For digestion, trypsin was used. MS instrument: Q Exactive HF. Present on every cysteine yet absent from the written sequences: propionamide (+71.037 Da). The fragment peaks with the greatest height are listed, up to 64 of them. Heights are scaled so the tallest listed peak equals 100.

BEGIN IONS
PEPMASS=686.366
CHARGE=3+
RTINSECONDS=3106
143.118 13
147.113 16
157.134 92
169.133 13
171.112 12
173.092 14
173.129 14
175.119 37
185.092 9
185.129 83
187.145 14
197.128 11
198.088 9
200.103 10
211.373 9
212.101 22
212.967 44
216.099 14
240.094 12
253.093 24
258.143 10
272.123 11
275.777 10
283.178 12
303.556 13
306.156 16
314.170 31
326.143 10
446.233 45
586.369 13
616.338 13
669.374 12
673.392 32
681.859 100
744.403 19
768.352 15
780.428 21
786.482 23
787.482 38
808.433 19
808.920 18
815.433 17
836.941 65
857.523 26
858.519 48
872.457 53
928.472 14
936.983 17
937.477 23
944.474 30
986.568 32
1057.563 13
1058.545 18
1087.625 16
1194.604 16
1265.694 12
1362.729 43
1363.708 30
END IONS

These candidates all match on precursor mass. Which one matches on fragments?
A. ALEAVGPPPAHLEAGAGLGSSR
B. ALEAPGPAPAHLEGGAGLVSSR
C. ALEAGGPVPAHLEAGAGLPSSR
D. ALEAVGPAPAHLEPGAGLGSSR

Best fit: C
Matched b and y ions: 6 for A, 6 for B, 16 for C and 6 for D.

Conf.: 99%
Marked peaks:
y1 175.119
y4 446.233
y6 616.338
y8 744.403
y9 815.433
y10 944.474
y11 1057.563
y12 1194.604
y14 1362.729
y14++ 681.859
y17++ 808.433
y18++ 836.941
y19++ 872.457
y20++ 936.983
b2 185.129
b3 314.170
y7-H2O 669.374
y20-NH3++ 928.472
a2 157.134
int GL-CO 143.118
int PV-CO 169.133
int GL 171.112
int PS 185.092
int PV 197.128
int AGA 200.103
int GGP 212.101
int PSS 272.123
int PAH 306.156
y20++ isotope 937.477